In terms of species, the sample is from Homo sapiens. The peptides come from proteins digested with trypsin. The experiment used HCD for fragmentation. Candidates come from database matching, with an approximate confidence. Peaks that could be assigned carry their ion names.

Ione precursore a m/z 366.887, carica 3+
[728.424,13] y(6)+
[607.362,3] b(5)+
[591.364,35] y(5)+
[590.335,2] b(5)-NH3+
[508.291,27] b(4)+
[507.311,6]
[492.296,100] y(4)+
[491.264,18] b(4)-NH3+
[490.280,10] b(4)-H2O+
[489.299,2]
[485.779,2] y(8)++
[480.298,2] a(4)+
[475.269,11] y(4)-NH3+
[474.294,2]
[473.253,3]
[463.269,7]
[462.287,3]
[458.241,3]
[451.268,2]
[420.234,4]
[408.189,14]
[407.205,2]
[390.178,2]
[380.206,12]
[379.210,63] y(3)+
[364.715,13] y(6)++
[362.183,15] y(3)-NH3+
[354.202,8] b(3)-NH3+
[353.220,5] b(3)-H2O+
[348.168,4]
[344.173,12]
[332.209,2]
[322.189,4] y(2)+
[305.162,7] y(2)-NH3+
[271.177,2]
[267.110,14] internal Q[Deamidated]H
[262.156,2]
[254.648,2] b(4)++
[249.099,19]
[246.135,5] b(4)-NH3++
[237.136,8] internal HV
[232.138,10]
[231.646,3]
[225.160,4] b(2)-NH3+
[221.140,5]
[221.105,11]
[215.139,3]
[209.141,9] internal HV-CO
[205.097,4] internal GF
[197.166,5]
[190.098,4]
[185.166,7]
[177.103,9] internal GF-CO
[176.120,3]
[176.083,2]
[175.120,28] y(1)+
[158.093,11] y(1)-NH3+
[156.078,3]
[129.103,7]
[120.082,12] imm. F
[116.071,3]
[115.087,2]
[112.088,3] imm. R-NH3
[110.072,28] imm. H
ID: KLQ[Deamidated]HVLGFR
P(correct): 0.99
Mods: deamidation on Q3; Formula: C51H83N15O12; Monoisotopic mass: 1097.6346 Da; Explained intensity: 74%; Organism: Homo sapiens; Observed mass: 1097.639 Da